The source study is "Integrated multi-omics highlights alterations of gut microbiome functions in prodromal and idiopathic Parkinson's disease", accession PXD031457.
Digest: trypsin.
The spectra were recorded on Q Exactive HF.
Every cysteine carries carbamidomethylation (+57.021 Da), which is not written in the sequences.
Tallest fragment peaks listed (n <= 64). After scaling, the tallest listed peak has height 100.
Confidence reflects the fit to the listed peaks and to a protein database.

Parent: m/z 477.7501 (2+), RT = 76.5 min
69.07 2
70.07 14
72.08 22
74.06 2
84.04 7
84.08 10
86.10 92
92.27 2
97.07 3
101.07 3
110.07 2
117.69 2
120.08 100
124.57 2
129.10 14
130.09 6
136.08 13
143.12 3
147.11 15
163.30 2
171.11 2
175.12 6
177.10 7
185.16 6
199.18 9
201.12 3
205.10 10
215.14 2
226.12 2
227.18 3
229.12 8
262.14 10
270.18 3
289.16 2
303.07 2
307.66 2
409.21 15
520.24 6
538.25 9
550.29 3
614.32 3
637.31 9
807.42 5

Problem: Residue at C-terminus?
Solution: K, that is, lysine.

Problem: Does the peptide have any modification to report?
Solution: Nope.

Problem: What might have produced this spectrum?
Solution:
* FGIVEFDK	99%

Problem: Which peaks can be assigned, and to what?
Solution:
147.11  y1
262.14  y2
409.21  y3
538.25  y4
637.31  y5
807.42  y7
205.10  b2
129.10  y1-H2O
130.09  y1-NH3
520.24  y4-H2O
177.10  a2
143.12  internal GI-CO
171.11  internal GI
201.12  internal VE-CO
229.12  internal VE
270.18  internal GIV
72.08  V immonium
84.04  E-H2O immonium
84.08  K-NH3 immonium
86.10  L/I immonium
120.08  F immonium